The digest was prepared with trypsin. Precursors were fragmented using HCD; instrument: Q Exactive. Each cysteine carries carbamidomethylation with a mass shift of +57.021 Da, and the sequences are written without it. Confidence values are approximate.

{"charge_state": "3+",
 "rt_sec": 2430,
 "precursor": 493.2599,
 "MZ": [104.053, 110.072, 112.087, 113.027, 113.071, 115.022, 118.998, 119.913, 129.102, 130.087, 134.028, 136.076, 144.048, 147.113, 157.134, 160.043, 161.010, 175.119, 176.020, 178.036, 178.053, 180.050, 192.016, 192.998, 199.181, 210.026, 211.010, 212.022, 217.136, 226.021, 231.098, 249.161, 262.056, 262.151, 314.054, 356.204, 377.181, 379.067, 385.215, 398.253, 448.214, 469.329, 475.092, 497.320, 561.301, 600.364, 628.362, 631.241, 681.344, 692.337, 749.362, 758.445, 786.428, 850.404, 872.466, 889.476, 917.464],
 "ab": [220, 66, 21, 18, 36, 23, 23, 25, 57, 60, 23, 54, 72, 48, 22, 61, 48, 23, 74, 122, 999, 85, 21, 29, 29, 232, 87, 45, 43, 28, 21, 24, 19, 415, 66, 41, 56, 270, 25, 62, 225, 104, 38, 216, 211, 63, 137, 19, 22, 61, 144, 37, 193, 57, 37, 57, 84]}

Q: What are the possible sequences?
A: RIGAVMTGMIADSR
Match confidence: very strong, 99%

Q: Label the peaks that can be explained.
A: 104.053 = imm(M), 112.087 = imm(R-NH3), 175.119 = y1, 249.161 = b5²⁺, 262.151 = y2, 356.204 = b7-H2O²⁺, 377.181 = y3, 398.253 = b4, 448.214 = y4, 497.320 = b5, 561.301 = y5, 600.364 = a6, 628.362 = b6, 692.337 = y6, 749.362 = y7, 786.428 = b8, 850.404 = y8, 889.476 = a9, 917.464 = b9

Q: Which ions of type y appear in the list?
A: y1, y2, y3, y4, y5, y6, y7 and y8.

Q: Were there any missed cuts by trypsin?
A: 1 missed, following R1.

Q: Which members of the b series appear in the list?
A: b4, b5, b6, b8 and b9.